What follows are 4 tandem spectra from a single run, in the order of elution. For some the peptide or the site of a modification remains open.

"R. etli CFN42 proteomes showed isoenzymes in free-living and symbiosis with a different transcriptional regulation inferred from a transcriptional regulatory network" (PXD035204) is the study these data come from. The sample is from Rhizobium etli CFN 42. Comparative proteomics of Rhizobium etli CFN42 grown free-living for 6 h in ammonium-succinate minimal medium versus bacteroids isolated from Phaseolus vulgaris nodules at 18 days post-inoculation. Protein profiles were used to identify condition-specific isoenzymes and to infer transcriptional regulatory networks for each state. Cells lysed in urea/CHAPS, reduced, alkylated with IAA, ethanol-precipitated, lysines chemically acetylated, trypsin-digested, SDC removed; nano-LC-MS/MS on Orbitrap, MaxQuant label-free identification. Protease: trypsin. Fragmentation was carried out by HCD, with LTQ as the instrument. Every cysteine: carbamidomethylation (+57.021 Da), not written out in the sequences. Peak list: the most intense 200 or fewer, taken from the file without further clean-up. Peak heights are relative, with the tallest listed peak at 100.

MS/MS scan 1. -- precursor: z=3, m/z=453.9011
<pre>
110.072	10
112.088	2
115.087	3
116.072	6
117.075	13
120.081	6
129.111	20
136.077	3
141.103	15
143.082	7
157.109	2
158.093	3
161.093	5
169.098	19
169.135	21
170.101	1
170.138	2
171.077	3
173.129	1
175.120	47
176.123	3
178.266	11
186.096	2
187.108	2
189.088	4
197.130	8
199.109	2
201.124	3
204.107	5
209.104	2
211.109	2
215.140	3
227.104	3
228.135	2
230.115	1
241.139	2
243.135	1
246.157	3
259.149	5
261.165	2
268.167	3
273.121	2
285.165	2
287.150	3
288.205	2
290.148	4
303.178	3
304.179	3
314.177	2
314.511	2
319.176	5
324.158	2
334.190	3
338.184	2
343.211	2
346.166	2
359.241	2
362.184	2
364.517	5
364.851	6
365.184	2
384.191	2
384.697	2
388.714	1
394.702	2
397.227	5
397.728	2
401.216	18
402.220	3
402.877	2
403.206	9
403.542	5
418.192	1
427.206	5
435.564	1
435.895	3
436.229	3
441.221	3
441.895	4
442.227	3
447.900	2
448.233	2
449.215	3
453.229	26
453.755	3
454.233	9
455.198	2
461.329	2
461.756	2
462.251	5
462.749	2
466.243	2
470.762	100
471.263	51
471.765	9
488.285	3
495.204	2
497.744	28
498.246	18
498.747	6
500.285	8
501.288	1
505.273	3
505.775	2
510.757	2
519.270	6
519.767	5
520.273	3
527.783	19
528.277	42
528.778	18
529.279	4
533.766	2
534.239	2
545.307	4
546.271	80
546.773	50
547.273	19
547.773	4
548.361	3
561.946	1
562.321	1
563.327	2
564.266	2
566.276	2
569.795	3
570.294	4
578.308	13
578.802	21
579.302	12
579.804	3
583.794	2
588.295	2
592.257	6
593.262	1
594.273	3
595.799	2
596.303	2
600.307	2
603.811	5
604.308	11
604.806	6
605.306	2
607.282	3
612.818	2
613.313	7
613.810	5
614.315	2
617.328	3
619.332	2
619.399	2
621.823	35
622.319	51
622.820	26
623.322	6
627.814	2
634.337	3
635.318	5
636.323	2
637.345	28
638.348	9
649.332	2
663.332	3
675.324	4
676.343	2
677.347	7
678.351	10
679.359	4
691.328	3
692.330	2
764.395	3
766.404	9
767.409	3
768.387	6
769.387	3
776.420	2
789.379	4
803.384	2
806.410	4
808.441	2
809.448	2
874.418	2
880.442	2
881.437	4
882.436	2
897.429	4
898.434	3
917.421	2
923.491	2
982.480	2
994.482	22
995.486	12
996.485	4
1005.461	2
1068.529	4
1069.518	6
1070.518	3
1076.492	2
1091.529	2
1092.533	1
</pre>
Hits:
1. APVPPEMHVPER isolated at M+1, 90%
Bonds covered: 10 of 11 | Species: Rhizobium etli | Neutral mass: 1358.681 Da (M+1 peak) | Residues whose order the peaks leave open: A1-P2
Peak annotations: 110.072 [imm H], 112.088 [imm R-NH3], 141.103 [a2], 157.109 [y1-H2O], 158.093 [y1-NH3], 169.098 [b2], 170.101 [b2 isotope], 175.120 [y1], 176.123 [y1 isotope], 268.167 [b3], 319.176 [y5++], 324.158 [internal PPE], 334.190 [internal HVP], 364.517 [y9+++], 364.851 [y9+++ isotope], 365.184 [y9+++ 2nd isotope], 384.191 [y3-NH3], 384.697 [y6++], 401.216 [y3], 402.220 [y3 isotope], 449.215 [y7++], 455.198 [internal PPEM], 495.204 [internal PEMH], 497.744 [y8++], 498.246 [y8++ isotope], 498.747 [y8++ 2nd isotope], 500.285 [y4], 501.288 [y4 isotope], 519.270 [b10-H2O++], 519.767 [b10-H2O++ isotope], 520.273 [b10-H2O++ 2nd isotope], 528.277 [b10++], 528.778 [b10++ isotope], 529.279 [b10++ 2nd isotope], 546.271 [y9++], 546.773 [y9++ isotope], 547.273 [y9++ 2nd isotope], 547.773 [y9++ 3rd isotope], 583.794 [b11-H2O++], 592.257 [internal PPEMH], 593.262 [internal PPEMH isotope], 594.273 [internal PEMHV], 619.332 [y5-H2O], 637.345 [y5], 638.348 [y5 isotope], 691.328 [internal PPEMHV], 692.330 [internal PPEMHV isotope], 768.387 [y6], 769.387 [y6 isotope], 897.429 [y7], 898.434 [y7 isotope], 994.482 [y8], 995.486 [y8 isotope], 996.485 [y8 2nd isotope], 1091.529 [y9], 1092.533 [y9 isotope]

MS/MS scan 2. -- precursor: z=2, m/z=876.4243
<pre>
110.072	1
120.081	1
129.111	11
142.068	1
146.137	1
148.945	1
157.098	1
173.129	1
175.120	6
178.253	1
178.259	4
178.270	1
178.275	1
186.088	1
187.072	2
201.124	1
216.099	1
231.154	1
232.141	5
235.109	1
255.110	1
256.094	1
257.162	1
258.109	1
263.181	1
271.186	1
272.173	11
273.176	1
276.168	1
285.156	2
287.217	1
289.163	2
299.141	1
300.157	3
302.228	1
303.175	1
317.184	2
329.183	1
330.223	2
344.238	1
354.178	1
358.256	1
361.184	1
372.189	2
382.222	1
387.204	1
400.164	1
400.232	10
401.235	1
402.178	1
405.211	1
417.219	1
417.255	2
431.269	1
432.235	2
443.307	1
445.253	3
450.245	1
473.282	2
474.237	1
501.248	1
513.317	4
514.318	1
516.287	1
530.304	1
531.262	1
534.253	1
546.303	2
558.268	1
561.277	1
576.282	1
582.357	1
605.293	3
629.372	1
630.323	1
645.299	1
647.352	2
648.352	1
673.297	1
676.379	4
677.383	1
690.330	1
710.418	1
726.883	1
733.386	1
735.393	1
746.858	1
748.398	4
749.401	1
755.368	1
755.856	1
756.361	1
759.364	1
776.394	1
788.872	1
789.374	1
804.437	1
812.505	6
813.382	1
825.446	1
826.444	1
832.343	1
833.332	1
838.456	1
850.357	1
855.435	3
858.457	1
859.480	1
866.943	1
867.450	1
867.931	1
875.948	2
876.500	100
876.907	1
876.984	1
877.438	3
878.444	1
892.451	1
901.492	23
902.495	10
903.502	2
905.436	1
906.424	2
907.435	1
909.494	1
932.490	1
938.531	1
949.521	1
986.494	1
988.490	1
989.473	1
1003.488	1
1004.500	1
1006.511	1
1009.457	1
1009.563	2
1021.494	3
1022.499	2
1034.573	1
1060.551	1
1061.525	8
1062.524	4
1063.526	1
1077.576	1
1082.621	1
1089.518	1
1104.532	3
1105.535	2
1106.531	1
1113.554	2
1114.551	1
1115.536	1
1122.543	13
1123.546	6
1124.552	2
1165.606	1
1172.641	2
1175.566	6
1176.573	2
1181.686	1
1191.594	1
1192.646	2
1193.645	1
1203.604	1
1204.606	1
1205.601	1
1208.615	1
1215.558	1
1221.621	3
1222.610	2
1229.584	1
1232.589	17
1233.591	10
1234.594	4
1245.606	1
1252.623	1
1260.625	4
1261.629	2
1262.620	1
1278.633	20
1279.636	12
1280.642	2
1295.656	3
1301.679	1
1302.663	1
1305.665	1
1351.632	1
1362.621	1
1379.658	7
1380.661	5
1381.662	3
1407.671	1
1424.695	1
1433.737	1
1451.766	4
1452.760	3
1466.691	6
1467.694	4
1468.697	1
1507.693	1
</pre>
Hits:
1. VGQSFGNCPQYIQPR isolated at M+1, 99%
Bonds covered: 13 of 14 | Species: Rhizobium etli | Neutral mass: 1750.834 Da (M+1 peak) | Residues whose order the peaks leave open: V1-G2
Peak annotations: 120.081 [imm F], 157.098 [b2], 175.120 [y1], 257.162 [a3], 272.173 [y2], 273.176 [y2 isotope], 285.156 [b3], 354.178 [b4-H2O], 372.189 [b4], 382.222 [y3-H2O], 400.232 [y3], 401.235 [y3 isotope], 501.248 [b5-H2O], 513.317 [y4], 514.318 [y4 isotope], 531.262 [y8++], 558.268 [b6-H2O], 576.282 [b6], 630.323 [internal PQYIQ], 673.297 [b7-NH3], 676.379 [y5], 677.383 [y5 isotope], 690.330 [b7], 788.872 [y13-H2O++], 789.374 [y13-H2O++ isotope], 804.437 [y6], 832.343 [b8-H2O], 833.332 [b8-NH3], 850.357 [b8], 901.492 [y7], 902.495 [y7 isotope], 903.502 [y7 2nd isotope], 1061.525 [y8], 1062.524 [y8 isotope], 1063.526 [y8 2nd isotope], 1175.566 [y9], 1176.573 [y9 isotope], 1215.558 [y10-NH3], 1232.589 [y10], 1233.591 [y10 isotope], 1234.594 [y10 2nd isotope], 1362.621 [y11-NH3], 1379.658 [y11], 1380.661 [y11 isotope], 1381.662 [y11 2nd isotope], 1466.691 [y12], 1467.694 [y12 isotope], 1468.697 [y12 2nd isotope]

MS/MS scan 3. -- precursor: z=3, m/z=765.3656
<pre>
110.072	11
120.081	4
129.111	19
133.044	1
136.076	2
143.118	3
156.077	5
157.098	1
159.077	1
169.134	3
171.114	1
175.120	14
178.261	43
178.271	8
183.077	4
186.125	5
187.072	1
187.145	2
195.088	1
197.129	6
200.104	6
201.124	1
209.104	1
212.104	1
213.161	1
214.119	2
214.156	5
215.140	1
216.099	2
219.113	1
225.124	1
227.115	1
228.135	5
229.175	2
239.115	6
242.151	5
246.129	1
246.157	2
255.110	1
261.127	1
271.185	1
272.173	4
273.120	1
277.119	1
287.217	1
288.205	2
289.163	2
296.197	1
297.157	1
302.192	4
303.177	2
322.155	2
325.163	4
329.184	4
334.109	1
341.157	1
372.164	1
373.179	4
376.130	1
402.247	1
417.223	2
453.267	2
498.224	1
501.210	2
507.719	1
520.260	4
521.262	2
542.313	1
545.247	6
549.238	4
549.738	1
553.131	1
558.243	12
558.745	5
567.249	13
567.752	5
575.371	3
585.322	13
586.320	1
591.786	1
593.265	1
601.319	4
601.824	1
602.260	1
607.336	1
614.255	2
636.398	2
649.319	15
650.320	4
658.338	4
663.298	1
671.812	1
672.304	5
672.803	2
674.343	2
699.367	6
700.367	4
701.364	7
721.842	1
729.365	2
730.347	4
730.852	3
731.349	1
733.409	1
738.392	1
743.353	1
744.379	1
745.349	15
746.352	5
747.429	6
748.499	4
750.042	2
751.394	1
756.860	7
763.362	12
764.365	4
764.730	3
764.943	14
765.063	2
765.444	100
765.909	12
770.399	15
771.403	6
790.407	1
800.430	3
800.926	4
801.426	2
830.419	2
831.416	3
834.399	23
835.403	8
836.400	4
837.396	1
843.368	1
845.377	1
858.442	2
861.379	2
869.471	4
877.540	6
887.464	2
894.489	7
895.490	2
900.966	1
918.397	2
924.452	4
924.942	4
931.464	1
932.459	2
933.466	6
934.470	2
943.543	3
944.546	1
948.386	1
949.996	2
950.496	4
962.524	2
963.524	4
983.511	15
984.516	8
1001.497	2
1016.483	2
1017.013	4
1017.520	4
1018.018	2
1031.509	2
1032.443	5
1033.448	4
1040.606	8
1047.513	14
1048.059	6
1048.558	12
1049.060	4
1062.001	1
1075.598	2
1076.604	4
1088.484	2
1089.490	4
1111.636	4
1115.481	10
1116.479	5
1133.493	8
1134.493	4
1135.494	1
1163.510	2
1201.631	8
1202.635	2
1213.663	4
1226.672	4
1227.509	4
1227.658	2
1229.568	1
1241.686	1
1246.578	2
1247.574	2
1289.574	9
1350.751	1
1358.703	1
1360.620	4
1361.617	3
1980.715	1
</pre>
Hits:
1. HTFDTTGTGNTLNVANPMVM[Oxidation]R isolated at M+1, 80%
2. HTFDTTGTGNTLNVANPM[Oxidation]VMR isolated at M+1, 15%
Species: Rhizobium etli | Neutral mass: 2293.075 Da (M+1 peak)
Peak annotations for the leading candidate: 110.072 [imm H], 120.081 [imm F], 175.120 [y1], 216.099 [internal GTG], 239.115 [b2], 255.110 [internal TGN-H2O], 273.120 [internal TGN], 322.155 [y2], 325.163 [y5++], 329.184 [internal NTL], 501.210 [b4], 507.719 [b10-H2O++], 558.243 [b11-H2O++], 558.745 [b11-H2O++ isotope], 567.249 [b11++], 567.752 [b11++ isotope], 585.322 [y5-CH4SO], 586.320 [y5-CH4SO isotope], 602.260 [b5], 649.319 [y5], 650.320 [y5 isotope], 671.812 [b13-H2O++], 672.304 [b13-NH3++], 672.803 [b13-NH3++ isotope], 699.367 [y6-CH4SO], 700.367 [y6-CH4SO isotope], 730.347 [b14++], 730.852 [b14++ isotope], 731.349 [b14++ 2nd isotope], 756.860 [b15-H2O++], 763.362 [y6], 764.365 [y6 isotope], 770.399 [y7-CH4SO], 771.403 [y7-CH4SO isotope], 834.399 [y7], 835.403 [y7 isotope], 836.400 [y7 2nd isotope], 837.396 [y7 3rd isotope], 843.368 [b8-H2O], 861.379 [b8], 869.471 [y8-CH4SO], 918.397 [b9], 933.466 [y8], 934.470 [y8 isotope], 983.511 [y9-CH4SO], 984.516 [y9-CH4SO isotope], 1032.443 [b10], 1033.448 [b10 isotope], 1047.513 [y9], 1115.481 [b11-H2O], 1116.479 [b11-H2O isotope], 1133.493 [b11], 1134.493 [b11 isotope], 1135.494 [b11 2nd isotope], 1246.578 [b12], 1247.574 [b12 isotope], 1360.620 [b13], 1361.617 [b13 isotope]

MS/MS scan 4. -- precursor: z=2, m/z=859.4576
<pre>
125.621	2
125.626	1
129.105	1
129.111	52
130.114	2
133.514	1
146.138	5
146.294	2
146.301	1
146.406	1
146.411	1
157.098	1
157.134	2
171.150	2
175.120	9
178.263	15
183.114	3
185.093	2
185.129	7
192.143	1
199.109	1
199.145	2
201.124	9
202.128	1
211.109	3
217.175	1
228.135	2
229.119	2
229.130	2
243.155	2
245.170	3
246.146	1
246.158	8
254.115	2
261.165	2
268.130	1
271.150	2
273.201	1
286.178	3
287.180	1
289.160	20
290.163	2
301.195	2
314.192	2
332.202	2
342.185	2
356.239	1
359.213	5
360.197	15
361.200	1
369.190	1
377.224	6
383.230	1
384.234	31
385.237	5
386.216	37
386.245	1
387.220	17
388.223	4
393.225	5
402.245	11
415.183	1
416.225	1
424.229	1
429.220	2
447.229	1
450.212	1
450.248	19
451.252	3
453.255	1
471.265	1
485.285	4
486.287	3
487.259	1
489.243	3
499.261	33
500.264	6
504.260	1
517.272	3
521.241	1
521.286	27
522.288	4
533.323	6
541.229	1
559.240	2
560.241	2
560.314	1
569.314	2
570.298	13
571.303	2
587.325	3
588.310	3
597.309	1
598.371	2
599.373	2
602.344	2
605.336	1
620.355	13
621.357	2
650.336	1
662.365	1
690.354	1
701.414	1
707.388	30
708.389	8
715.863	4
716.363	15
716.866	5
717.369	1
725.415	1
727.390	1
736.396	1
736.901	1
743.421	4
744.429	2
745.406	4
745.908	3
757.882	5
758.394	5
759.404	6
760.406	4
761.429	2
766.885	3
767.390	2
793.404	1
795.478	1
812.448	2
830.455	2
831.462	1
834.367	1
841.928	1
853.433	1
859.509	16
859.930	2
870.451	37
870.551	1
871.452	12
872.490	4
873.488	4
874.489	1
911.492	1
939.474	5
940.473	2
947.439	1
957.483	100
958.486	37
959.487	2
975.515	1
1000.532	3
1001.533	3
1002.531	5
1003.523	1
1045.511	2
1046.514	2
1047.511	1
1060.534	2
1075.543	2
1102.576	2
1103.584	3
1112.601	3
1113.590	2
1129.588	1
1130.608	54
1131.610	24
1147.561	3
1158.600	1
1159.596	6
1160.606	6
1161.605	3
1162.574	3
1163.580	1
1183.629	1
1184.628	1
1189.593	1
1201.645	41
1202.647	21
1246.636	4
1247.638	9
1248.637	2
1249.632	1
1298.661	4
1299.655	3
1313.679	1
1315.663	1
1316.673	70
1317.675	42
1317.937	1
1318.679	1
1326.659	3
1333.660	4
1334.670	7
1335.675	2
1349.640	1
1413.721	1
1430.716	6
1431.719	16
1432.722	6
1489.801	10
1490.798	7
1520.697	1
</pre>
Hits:
1. LATPSSGTEICLVPGGR isolated at M+3, 40%
Neutral mass: 1716.901 Da (M+3 peak)
Peak annotations: 157.134 [a2], 175.120 [y1], 185.129 [b2], 286.178 [b3], 287.180 [b3 isotope], 289.160 [y3], 290.163 [y3 isotope], 369.190 [y4-NH3], 383.230 [b4], 386.216 [y4], 387.220 [y4 isotope], 388.223 [y4 2nd isotope], 485.285 [y5], 486.287 [y5 isotope], 559.240 [internal PSSGTE], 560.241 [internal PSSGTE isotope], 598.371 [y6], 599.373 [y6 isotope], 758.394 [y7], 759.404 [y7 isotope], 760.406 [y7 2nd isotope], 939.474 [b10-H2O], 940.473 [b10-H2O isotope], 1000.532 [y9], 1001.533 [y9 isotope], 1002.531 [y9 2nd isotope], 1158.600 [y11], 1159.596 [y11 isotope], 1160.606 [y11 2nd isotope], 1161.605 [y11 3rd isotope]